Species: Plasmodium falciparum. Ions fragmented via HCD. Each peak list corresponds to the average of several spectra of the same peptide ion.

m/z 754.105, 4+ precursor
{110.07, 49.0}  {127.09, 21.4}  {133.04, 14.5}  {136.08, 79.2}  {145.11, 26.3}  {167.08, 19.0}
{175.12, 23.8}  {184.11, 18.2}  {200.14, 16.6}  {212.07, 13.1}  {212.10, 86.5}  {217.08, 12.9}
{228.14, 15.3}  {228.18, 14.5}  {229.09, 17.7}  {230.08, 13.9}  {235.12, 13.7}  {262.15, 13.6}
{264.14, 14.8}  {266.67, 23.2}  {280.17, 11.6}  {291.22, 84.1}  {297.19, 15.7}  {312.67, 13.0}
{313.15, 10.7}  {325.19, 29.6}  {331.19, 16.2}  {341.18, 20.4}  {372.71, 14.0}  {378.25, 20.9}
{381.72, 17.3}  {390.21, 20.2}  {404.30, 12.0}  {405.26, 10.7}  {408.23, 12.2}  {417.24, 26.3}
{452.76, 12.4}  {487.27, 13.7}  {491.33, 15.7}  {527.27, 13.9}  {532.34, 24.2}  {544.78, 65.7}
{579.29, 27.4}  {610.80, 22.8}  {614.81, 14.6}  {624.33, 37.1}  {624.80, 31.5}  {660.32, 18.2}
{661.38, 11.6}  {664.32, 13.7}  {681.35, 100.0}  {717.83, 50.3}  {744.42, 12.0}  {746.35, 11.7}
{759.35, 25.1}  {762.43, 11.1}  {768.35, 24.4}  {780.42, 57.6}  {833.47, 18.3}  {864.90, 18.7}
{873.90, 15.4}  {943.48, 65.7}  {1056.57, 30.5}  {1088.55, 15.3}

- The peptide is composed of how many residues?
  24 amino acid residues.

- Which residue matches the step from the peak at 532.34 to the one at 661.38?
  Observed 129.04, residue mass 129.04, matched to glutamate (E).

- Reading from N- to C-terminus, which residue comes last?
  Arginine (R)

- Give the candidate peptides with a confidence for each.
  1. [iTRAQ4plex]-K[iTRAQ4plex]DETAAS[Phospho]DC[Carbamidomethyl]ADTPNILYVGPHQSR (99%)

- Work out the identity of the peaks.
  175.12 -> y1+ | 262.15 -> y2+ | 390.21 -> y3+ | 527.27 -> y4+ | 264.14 -> y4++ | 624.33 -> y5+ | 312.67 -> y5++ | 681.35 -> y6+ | 341.18 -> y6++ | 780.42 -> y7+ | 943.48 -> y8+ | 1056.57 -> y9+ | 532.34 -> b2+ | 266.67 -> b2++ | 661.38 -> b3+ | 331.19 -> b3++ | 762.43 -> b4+ | 381.72 -> b4++ | 833.47 -> b5+ | 417.24 -> b5++ | 452.76 -> b6++ | 664.32 -> y6-NH3+ | 744.42 -> b4-H2O+ | 372.71 -> b4-H2O++ | 408.23 -> b5-H2O++ | 487.27 -> b7-H3PO4++ | 1088.55 -> b8-H3PO4+ | 544.78 -> b8-H3PO4++ | 624.80 -> b9-H3PO4++ | 660.32 -> b10-H3PO4++ | 717.83 -> b11-H3PO4++ | 768.35 -> b12-H3PO4++ | 873.90 -> b14-H3PO4++ | 184.11 -> internal-PN-CO | 200.14 -> internal-NI-CO | 212.10 -> internal-PN | 217.08 -> internal-DT | 228.14 -> internal-NI | 235.12 -> internal-PH | 313.15 -> internal-TPN | 325.19 -> internal-PNI | 110.07 -> immonium H | 133.04 -> immonium C(cam) | 136.08 -> immonium Y | 145.11 -> cleaved tag